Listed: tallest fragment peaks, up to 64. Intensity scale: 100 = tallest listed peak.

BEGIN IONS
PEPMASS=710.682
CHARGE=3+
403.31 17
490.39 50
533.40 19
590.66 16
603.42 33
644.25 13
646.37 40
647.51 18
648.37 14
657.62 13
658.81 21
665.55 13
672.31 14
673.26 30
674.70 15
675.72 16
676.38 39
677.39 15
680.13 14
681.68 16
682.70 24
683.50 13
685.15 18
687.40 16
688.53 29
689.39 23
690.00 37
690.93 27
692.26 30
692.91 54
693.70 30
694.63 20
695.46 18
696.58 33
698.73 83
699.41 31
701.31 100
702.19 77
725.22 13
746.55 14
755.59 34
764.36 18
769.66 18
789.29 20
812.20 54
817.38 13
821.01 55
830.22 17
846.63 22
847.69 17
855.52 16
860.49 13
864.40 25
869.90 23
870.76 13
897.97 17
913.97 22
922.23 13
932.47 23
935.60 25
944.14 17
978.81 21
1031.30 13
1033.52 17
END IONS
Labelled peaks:
ion	m/z
y3	403.31
y4	490.39
y5	603.42
y7	817.38
y8	932.47
y9	1033.52
y12(2+)	692.91
b12(2+)	657.62
b14(2+)	764.36
b15(2+)	821.01
b16(2+)	864.40
b17(2+)	913.97
ID: NKMPAFGSYTTDDVLSVER (prob. 0.90)
PTMs: none; Elemental formula: C92H144N24O32S; Intensity explained: 21%; Bond coverage: 8 of 18; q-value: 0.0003; Order not shown by the fragments: N1-G7, S8-T10, D13-V14, E18-R19

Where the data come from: Organisms in this study: Bathymodiolus thermophilus and Bathymodiolus azoricus. Sample details: material: gill tissue. Digestion of the proteins employed trypsin. Expect fragment mass errors of up to 0.5 m/z.